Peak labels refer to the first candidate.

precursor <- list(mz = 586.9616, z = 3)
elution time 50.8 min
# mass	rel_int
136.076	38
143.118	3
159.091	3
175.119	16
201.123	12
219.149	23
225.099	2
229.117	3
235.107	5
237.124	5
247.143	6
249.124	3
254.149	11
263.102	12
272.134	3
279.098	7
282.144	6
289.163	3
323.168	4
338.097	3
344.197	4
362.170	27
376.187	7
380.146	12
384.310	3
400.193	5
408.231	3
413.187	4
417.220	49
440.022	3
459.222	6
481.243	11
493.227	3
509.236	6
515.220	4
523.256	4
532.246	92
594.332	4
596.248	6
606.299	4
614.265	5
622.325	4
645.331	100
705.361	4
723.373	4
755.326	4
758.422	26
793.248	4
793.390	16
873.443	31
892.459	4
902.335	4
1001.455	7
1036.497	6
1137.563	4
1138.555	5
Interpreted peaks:
* 175.119 = y1 +R
* 289.163 = y2 +N
* 417.220 = y3 +Q
* 532.246 = y4 +D
* 645.331 = y5 +L
* 323.168 = y5^2
* 758.422 = y6 +I
* 873.443 = y7 +D
* 1036.497 = y8 +Y
* 1137.563 = y9 +T
* 247.143 = b2 +FV
* 362.170 = b3 +D
* 509.236 = b4 +F
* 622.325 = b5 +L
* 723.373 = b6 +T
* 1001.455 = b8 +YD
* 272.134 = y2-17
* 400.193 = y3-17
* 515.220 = y4-17
* 705.361 = b6-18
* 219.149 = a2
* 481.243 = a4
* 594.332 = a5
* 201.123 = int(DI-28)
* 229.117 = int(DI)
* 235.107 = int(DF-28)
* 263.102 = int(DF)
* 279.098 = int(YD)
* 376.187 = int(DFL)
* 380.146 = int(TYD)
* 493.227 = int(LTYD)
* 136.076 = immonium Y
Top hit: FVDFLTYDILDQNR (confidence 99%)
Mass error: +0.3 ppm; Protein match: Glutathione S-transferase Mu 3 (GSTM3, P21266); Protein positions: 159-172

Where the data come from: The sample was obtained from Homo sapiens. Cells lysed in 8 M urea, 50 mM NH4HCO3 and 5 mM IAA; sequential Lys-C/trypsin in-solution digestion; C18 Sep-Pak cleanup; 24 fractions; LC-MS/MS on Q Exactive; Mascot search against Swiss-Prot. Experimental condition: run type: fraction series; strain: Hep3B; material: cells; health: hepatocellular carcinoma; method: Q Exactive, data-dependent LC-MS/MS; fraction: fraction 15. For these spectra the fragmentation method was HCD.